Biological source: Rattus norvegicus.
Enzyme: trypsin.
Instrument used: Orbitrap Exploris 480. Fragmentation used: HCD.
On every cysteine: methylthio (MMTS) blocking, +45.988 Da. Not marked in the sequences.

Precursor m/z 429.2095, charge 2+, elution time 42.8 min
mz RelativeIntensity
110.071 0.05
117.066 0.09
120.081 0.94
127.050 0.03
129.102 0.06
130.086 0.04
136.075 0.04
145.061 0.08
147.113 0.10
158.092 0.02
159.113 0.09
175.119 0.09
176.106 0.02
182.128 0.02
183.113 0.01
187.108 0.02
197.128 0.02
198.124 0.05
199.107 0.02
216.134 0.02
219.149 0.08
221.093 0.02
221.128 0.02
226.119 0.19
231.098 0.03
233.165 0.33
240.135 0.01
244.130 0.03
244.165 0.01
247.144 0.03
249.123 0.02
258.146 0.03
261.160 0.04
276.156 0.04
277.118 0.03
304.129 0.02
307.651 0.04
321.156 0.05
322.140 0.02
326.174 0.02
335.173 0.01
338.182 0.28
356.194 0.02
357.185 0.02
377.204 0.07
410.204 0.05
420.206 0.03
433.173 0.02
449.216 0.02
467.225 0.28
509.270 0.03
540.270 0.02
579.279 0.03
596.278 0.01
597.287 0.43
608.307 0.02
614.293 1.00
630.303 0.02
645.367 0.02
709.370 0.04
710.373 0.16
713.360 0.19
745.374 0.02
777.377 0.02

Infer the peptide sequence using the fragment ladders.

The 2+ precursor ion, m/z 429.2095, has neutral mass 856.404 Da.

y ladder, read from the C-terminal end, beginning with water plus a proton (19.018):
y1 175.119: +156.101 = R
y2 338.182: +163.063 = Y
y3 467.225: +129.043 = E
y4 614.293: +147.068 = F
y5 713.360: +99.067 = V
MH+ exceeds the last y ion by 144.05, corresponding to a mass that would fit G + S

b series, N-terminal end first, starting from the mass of a proton (1.007):
b2 145.061: +144.054 = a mass that would fit G + S
b3 244.130: +99.069 = V

That gives <144.054>VFEYR; these steps do not settle the rest.

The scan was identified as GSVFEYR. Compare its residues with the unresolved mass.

GS weighs 144.053, for the gap of 144.054.
Calculated mass 856.408 Da; observed 856.404 Da.

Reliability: 90%
Ions assigned: y4 at 614.29 | immonium F at 120.08 | y2 at 338.18 | y3 at 467.23 | y5 at 713.36 | b3-H2O at 226.12 | a2 at 117.07 | y1 at 175.12 | int(SV-CO) at 159.11 | b2 at 145.06 | int(VF-CO) at 219.15 | y2-NH3 at 321.16 | y4^2+ at 307.65 | immonium Y at 136.08 | parent-H2O^2+ at 420.21 | int(FE) at 277.12 | b2-H2O at 127.05 | int(VF) at 247.14 | b3 at 244.13 | int(SV) at 187.11 | y5^2+ at 357.19 | y3-H2O at 449.22 | int(FE-CO) at 249.12 | a3 at 216.13 | y1-NH3 at 158.09 | y4-H2O at 596.28
Probable second peptide in the scan: FLGYTEK/2 at m/z 429.22, with y1 at 147.11 | b2 at 261.16 | y2 at 276.16 | y3 at 377.20 | y4 at 540.27 | y5 at 597.29 | y6 at 710.37